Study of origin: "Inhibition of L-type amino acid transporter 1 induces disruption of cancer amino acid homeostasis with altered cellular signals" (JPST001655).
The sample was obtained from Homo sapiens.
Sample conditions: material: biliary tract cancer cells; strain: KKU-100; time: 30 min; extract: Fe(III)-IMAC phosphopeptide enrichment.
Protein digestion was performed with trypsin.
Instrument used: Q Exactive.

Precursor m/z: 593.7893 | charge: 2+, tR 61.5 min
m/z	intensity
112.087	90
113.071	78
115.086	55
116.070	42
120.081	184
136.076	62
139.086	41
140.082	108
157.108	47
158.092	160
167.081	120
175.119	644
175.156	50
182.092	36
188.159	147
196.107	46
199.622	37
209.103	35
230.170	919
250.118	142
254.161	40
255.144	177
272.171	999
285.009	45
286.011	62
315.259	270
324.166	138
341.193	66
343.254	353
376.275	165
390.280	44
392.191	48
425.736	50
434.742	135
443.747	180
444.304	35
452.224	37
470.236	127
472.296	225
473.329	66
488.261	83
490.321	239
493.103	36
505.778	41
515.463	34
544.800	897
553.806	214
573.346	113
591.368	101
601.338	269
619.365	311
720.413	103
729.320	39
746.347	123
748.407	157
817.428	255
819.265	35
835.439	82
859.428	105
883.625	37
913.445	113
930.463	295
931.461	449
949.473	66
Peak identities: {"y1+": 175.119, "y2+": 272.171, "b1+": 343.254, "b2+": 472.296, "b3+": 601.338, "b4+": 748.407, "y1-H2O+": 157.108, "y1-NH3+": 158.092, "y2-H2O+": 254.161, "y2-NH3+": 255.144, "y3-H3PO4+": 341.193, "y4-H3PO4+": 488.261, "y6-H3PO4+": 746.347, "b5-H3PO4+": 817.428, "a1+": 315.259, "a2+": 444.304, "a3+": 573.346, "a4+": 720.413, "precursor-H3PO4++": 544.800, "imm. R-NH3": 112.087, "imm. F": 120.081, "whole tag": 230.170}
ID: [TMT6plex]-LEEFS[Phospho]PR 0.99
Mods: a TMT 6/10/11-plex tag on the N-terminus and phosphorylation on S5
Elemental formula: C47[13C]4H81N11[15N]O18P
Precursor mass error: +0.5 ppm
Share of listed intensity explained: 59%
Bonds covered: 6 of 6
Precursor neutral mass: 1185.564 Da
Order not fixed by the main ion series: none